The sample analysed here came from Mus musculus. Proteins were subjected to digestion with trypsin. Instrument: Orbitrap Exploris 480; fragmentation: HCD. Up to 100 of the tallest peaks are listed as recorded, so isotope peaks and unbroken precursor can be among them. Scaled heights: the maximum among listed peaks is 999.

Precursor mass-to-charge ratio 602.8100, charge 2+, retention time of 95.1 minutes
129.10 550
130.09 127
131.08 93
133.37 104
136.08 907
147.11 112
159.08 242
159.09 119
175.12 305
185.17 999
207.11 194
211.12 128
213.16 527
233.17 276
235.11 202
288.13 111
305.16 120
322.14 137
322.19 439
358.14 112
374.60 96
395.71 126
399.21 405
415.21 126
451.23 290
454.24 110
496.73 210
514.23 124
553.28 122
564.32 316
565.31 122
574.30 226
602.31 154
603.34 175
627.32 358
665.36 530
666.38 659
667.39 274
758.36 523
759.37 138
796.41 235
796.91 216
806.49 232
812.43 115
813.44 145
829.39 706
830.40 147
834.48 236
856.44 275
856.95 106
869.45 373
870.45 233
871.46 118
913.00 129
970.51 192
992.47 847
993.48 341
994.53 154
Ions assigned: 175.12 y1 +R, 399.21 y3 +HS, 514.23 y4 +D, 627.32 y5 +L, 758.36 y6 +M, 829.39 y7 +A, 415.21 y7(2+), 992.47 y8 +Y, 496.73 y8(2+), 553.28 y9(2+) +L, 213.16 b2 +VL, 305.16 y5-H2O(2+), 185.17 a2, 207.11 int YA-CO, 235.11 int YA, 136.08 imm Y, 759.37 y6 isotope, 830.40 y7 isotope, 993.48 y8 isotope
Top candidate: VLYAMLDHSR
Confidence: 99%
Modifications: none; Formula: C53H85N15O15S; Precursor mass error: -1.3 ppm; Cleavages seen: 8 of 9; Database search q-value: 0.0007; Protein's organism: Mus musculus; Cleavage: one end was not made by the enzyme; Stretches of unproven order: H8-S9